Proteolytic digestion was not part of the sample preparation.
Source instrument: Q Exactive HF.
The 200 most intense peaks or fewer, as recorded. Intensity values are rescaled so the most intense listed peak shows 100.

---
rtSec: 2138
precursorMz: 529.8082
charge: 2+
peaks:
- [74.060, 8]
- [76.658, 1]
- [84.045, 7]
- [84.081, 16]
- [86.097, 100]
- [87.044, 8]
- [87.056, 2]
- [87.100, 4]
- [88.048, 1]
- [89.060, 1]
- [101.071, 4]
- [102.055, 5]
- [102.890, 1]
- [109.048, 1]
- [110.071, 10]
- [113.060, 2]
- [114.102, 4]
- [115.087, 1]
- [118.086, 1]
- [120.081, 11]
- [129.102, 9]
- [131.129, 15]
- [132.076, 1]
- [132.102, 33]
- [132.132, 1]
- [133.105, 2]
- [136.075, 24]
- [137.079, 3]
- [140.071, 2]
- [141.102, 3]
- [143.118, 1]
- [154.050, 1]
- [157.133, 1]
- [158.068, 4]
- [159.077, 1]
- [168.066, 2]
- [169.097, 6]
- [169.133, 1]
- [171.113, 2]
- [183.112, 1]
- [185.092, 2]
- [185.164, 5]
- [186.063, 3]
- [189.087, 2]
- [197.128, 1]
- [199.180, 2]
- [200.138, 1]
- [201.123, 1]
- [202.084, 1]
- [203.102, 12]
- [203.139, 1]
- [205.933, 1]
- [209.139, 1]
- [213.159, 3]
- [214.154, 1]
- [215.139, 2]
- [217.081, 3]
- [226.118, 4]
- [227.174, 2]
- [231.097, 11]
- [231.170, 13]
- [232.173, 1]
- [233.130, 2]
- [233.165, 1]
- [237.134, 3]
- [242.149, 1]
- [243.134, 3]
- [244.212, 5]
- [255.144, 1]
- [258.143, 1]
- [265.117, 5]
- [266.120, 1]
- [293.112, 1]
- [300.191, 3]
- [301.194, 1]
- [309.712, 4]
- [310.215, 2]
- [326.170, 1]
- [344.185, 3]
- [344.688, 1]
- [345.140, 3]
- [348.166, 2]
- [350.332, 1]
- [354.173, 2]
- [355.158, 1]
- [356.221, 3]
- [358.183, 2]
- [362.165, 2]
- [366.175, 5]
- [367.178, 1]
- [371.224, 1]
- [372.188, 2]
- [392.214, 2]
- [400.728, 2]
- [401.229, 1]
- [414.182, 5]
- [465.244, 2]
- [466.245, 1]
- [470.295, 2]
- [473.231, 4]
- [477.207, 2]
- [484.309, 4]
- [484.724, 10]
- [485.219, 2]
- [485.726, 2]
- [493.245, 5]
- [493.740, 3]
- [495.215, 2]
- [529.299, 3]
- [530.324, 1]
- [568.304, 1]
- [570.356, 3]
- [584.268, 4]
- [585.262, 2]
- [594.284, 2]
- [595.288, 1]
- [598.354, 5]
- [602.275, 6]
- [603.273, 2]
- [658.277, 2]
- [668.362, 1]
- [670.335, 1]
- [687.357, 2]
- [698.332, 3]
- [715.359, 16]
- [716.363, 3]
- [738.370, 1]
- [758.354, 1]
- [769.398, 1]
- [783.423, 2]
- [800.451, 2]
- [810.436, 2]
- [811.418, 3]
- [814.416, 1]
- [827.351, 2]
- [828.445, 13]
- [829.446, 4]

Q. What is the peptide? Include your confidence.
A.
* TENKELLVL [99%]

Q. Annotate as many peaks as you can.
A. 132.102 y1, 231.170 y2, 231.097 b2, 345.140 b3, 473.231 b4, 602.275 b5, 715.359 b6, 358.183 b6²⁺, 828.445 b7, 213.159 y2-H2O, 584.268 b5-H2O, 698.332 b6-NH3, 810.436 b7-H2O, 811.418 b7-NH3, 74.060 a1, 203.102 a2, 800.451 a7, 199.180 internal LL-CO, 215.139 internal EL-CO, 227.174 internal LL, 243.134 internal EL, 258.143 internal KE, 354.173 internal ENK-H2O, 372.188 internal ENK, 484.309 internal KELL, 84.045 immonium E-H2O, 84.081 immonium K-NH3, 86.097 immonium L/I, 87.056 immonium N, 102.055 immonium E, 87.100 immonium L/I isotope, 133.105 y1 isotope, 232.173 y2 isotope, 603.273 b5 isotope, 716.363 b6 isotope, 829.446 b7 isotope

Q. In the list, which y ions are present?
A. y1 and y2.

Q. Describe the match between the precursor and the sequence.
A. The calculated value is m/z 529.8082, and the resulting error is -0.1 ppm.